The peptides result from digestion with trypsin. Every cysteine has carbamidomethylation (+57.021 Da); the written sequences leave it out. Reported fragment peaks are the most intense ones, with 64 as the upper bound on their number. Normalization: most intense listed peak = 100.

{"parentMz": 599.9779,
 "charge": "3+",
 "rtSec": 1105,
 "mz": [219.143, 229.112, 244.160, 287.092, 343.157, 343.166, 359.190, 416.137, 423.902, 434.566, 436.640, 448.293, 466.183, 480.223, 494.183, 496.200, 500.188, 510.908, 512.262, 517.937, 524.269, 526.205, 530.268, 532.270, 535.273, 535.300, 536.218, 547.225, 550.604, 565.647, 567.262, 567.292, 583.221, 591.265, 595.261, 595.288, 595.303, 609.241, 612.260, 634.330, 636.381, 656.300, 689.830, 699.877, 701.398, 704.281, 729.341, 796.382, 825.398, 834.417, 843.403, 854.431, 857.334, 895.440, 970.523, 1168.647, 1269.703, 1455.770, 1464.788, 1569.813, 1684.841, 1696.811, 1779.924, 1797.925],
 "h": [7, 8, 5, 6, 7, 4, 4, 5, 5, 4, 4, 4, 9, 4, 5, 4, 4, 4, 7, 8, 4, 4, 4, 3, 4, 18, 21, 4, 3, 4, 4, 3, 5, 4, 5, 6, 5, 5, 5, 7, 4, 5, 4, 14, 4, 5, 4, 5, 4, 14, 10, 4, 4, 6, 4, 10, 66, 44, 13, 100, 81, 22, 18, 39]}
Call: LDNGETVVVRPSGTEPK
Match probability: 99%
Other contenders: none found
Modified residues: none
Calculated mass: 1796.9268 Da
Error: -8.3 ppm
Cleavages seen: 10 of 16
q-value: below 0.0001
Stretches of unproven order: V9-S12, G13-E15, P16-K17
What each peak is: [(244.160, "y2"), (970.523, "y9"), (535.300, "y10 2+"), (1168.647, "y11"), (1269.703, "y12"), (699.877, "y13 2+"), (1455.770, "y14"), (1569.813, "y15"), (1684.841, "y16"), (343.157, "b3"), (729.341, "b7"), (634.330, "b12 2+"), (854.431, "y8-NH3"), (834.417, "y16-NH3 2+"), (612.260, "b6-H2O"), (1797.925, "precursor"), (416.137, "int DNGE")]